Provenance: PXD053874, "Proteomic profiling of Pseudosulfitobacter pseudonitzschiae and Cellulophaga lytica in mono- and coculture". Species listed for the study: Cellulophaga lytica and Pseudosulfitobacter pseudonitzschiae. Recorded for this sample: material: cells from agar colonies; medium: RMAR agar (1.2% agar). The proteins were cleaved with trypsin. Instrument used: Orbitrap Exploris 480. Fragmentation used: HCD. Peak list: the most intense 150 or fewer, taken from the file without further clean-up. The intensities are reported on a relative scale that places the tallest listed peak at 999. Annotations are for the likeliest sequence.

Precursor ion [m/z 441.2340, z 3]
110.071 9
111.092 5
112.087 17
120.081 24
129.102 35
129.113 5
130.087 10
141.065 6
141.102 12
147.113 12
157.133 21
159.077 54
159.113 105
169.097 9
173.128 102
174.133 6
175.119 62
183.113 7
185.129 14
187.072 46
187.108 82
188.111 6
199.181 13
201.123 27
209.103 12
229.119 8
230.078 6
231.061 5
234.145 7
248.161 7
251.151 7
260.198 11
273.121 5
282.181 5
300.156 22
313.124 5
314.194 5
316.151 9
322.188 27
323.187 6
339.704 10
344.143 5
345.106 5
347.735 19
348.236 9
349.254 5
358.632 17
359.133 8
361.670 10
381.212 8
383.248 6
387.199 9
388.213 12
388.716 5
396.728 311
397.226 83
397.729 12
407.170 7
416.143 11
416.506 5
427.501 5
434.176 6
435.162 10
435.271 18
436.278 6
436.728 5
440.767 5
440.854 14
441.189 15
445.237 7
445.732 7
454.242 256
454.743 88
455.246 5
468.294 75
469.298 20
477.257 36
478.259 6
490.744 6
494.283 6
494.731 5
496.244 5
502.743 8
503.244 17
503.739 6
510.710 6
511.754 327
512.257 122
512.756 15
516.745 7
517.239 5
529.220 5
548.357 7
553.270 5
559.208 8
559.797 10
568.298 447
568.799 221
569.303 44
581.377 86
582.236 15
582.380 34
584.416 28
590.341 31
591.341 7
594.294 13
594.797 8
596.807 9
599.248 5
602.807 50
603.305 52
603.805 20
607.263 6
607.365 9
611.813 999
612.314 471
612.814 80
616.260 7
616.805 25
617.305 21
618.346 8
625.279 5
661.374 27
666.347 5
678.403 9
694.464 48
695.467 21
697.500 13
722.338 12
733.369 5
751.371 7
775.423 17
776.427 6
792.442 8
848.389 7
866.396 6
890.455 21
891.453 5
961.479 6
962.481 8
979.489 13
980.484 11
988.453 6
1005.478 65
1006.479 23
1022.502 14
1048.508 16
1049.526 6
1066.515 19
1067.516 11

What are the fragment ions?
175.119 -> y1+, 494.283 -> y3+, 607.365 -> y4+, 678.403 -> y5+, 339.704 -> y5++, 792.442 -> y6+, 396.728 -> y6++, 454.242 -> y7++, 1022.502 -> y8+, 511.754 -> y8++, 568.298 -> y9++, 611.813 -> y10++, 187.108 -> b2+, 314.194 -> y2-NH3+, 477.257 -> y3-NH3+, 590.341 -> y4-NH3+, 661.374 -> y5-NH3+, 775.423 -> y6-NH3+, 388.213 -> y6-NH3++, 890.455 -> y7-NH3+, 445.237 -> y7-H2O++, 445.732 -> y7-NH3++, 1005.478 -> y8-NH3+, 503.244 -> y8-NH3++, 602.807 -> y10-H2O++, 603.305 -> y10-NH3++, 169.097 -> b2-H2O+, 282.181 -> b3-H2O+, 159.113 -> a2+, 157.133 -> int AL-CO, 173.128 -> int SI-CO, 183.113 -> int SI-H2O, 185.129 -> int AL, 201.123 -> int SI, 229.119 -> int ID, 230.078 -> int DN, 231.061 -> int DD, 316.151 -> int SID, 344.143 -> int IDD, 345.106 -> int DDN, 416.143 -> int DDNA, 112.087 -> imm R-NH3, 129.113 -> imm R, 174.133 -> int SI-CO iso1, 188.111 -> b2+ iso1, 388.716 -> y6-NH3++ iso1, 397.226 -> y6++ iso1, 397.729 -> y6++ iso2, 454.743 -> y7++ iso1, 455.246 -> y7++ iso2, 478.259 -> y3-NH3+ iso1, 512.257 -> y8++ iso1, 512.756 -> y8++ iso2, 568.799 -> y9++ iso1, 569.303 -> y9++ iso2, 591.341 -> y4-NH3+ iso1, 603.805 -> y10-NH3++ iso1, 612.314 -> y10++ iso1, 612.814 -> y10++ iso2, 776.427 -> y6-NH3+ iso1, 891.453 -> y7-NH3+ iso1, 1006.479 -> y8-NH3+ iso1

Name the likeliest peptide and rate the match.
VSIDDNALYRR (prob. 0.99)
Likely also present: QDAHFPEDFSK/3 at m/z 440.87, with 147.113 -> y1+, 234.145 -> y2+, 381.212 -> y3+, 496.244 -> y4+, 625.279 -> y5+, 722.338 -> y6+